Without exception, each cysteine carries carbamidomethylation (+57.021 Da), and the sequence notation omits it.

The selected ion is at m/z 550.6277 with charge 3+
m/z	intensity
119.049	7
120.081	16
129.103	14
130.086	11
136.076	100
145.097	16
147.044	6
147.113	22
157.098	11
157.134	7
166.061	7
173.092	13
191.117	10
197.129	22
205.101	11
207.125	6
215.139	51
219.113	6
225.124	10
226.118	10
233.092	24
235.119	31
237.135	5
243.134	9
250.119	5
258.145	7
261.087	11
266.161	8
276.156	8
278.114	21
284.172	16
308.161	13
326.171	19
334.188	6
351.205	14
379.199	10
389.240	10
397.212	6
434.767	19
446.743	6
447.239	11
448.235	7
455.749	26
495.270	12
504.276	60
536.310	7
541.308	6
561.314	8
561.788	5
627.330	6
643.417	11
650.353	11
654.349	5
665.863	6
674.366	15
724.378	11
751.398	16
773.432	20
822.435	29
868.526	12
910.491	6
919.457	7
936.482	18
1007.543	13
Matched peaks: 147.11: y1 +K; 284.17: y2 +H; 447.24: y3 +Y; 674.37: y5 +NI; 773.43: y6 +V; 910.49: y7 +H; 455.75: y7²⁺; 1007.54: y8 +P; 504.28: y8²⁺; 561.79: y9²⁺ +D; 243.13: b2 +EL; 129.10: y1-H2O; 130.09: y1-NH3; 266.16: y2-H2O; 225.12: b2-H2O; 326.17: b3-H2O; 397.21: b4-H2O; 215.14: a2; 145.10: int(TA-CO); 173.09: int(TA); 207.13: int(PH-CO); 235.12: int(PH); 237.14: int(HV); 334.19: int(PHV); 561.31: int(PHVNI); 724.38: int(PHVNIY); 136.08: immonium Y
Peptide call: ELTAIDPHVNIYHK, very strong
Formula: C75H116N20O22
Bonds covered: 9 of 13
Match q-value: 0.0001
Neutral mass: 1648.861 Da
Residues the ladder does not order: E1-L2, T3-I5, N10-I11
Looks chimeric with: YNATNFLEK, 2+, precursor 550.28. Ions: 276.16: y2; 278.11: b2; 389.24: y3; 536.31: y4; 650.35: y5; 751.40: y6; 822.44: y7; 936.48: y8

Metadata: Digestion: trypsin. For these spectra the fragmentation method was HCD.